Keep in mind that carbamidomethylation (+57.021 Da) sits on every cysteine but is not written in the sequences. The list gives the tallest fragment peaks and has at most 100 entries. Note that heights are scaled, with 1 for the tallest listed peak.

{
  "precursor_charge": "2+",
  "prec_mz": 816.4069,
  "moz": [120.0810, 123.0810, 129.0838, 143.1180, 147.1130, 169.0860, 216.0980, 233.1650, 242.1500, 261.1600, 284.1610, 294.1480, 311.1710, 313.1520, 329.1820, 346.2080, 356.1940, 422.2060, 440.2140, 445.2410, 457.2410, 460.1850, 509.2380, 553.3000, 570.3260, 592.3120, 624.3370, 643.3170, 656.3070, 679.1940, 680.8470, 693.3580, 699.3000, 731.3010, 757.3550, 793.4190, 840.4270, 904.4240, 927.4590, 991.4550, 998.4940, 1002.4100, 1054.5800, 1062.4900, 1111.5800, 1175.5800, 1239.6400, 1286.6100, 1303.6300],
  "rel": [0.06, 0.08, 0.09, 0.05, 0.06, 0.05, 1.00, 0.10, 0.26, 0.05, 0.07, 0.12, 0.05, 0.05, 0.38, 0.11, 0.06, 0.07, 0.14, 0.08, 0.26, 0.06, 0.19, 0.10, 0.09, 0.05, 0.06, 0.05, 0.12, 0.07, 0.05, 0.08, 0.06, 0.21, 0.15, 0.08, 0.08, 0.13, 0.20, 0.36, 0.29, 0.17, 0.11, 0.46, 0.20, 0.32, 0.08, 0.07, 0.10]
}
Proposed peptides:
1) TNLQLASFTFSQM[Oxidation]K	0.99
Molecular formula: C72H114N18O23S
Matched intensity: 80%
Bond coverage: 12 of 13
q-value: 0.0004
Order not fixed by the main ion series: T1-N2
What each peak is: F immonium (120.0810), y1 (147.1130), b2 (216.0980), internal-LQ (242.1500), y2 (294.1480), b3-18 (311.1710), b3 (329.1820), internal-NLQ (356.1940), y3 (422.2060), b4-17 (440.2140), y4-64 (445.2410), b4 (457.2410), y4 (509.2380), b5-17 (553.3000), b5 (570.3260), y5-64 (592.3120), b6-17 (624.3370), y11-18^2 (643.3170), y5 (656.3070), y6-64 (693.3580), y6 (757.3550), y7-64 (840.4270), y7 (904.4240), y8-64 (927.4590), y8 (991.4550), y9-64 (998.4940), y9 (1062.4900), y10-64 (1111.5800), y10 (1175.5800), y11-64 (1239.6400), y11-17 (1286.6100), y11 (1303.6300)

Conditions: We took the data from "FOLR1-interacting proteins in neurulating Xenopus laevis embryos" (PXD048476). Biological source: Xenopus laevis. Stage 16 embryo lysates; FOLR1 immunoprecipitation with cross-linked protein G beads; short SDS-PAGE run; in-gel trypsin digestion; nanoLC C18 separation on Q Exactive Plus; top 15 HCD data-dependent acquisition; X! Tandem search. The digest was prepared with trypsin.